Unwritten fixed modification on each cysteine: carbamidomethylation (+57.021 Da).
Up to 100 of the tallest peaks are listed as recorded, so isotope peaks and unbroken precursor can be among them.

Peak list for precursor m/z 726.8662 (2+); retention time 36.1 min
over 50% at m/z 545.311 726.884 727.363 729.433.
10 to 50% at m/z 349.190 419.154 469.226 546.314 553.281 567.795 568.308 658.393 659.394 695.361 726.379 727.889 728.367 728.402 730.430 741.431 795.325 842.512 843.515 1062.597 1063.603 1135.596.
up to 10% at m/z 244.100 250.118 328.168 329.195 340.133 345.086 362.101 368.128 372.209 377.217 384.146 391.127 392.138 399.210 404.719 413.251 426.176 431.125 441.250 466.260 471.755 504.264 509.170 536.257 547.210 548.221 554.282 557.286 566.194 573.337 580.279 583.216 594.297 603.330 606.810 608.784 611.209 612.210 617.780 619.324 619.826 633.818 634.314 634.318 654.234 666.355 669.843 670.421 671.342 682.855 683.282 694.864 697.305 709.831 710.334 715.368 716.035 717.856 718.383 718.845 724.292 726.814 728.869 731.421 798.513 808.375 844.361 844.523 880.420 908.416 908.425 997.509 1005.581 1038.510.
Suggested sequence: NEM(ox)GYIAIPVMAK
Assignment confidence: very strong
Other contenders: none
Elemental formula: C64H105N15O19S2
Calculated monoisotopic mass: 1451.7153 Da
Explained intensity: 38%
Cleavages seen: 8 of 12
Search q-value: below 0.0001
Ion assignments: 328.17 is internal PVM; 349.19 is y3; 368.13 is internal M(ox)GY; 391.13 is b3; 413.25 is y8-NH3^2; 431.13 is b4-NH3; 441.25 is internal IPVM; 545.31 is y5; 546.31 is y5 13C; 547.21 is b5-CH4SO; 583.22 is a5; 611.21 is b5; 612.21 is b5 13C; 658.39 is y6; 659.39 is y6 13C; 669.84 is y12^2; 694.86 is prec-CH4SO^2; 717.86 is prec-H2O^2; 724.29 is b6; 729.43 is y7; 730.43 is y7 13C; 795.33 is b7; 842.51 is y8; 843.52 is y8 13C; 844.52 is y8 13C2; 880.42 is a8; 908.42 is b8; 1005.58 is y9; 1062.60 is y10; 1063.60 is y10 13C

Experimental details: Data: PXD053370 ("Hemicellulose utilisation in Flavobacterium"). In terms of species, the sample is from Flavobacterium sp. F52. Sample details: strain: DSM2064 (UW101); material: whole cells; medium: minimal A medium with xyloglucan. The enzyme used for digestion was trypsin. Acquisition was done on Orbitrap Fusion.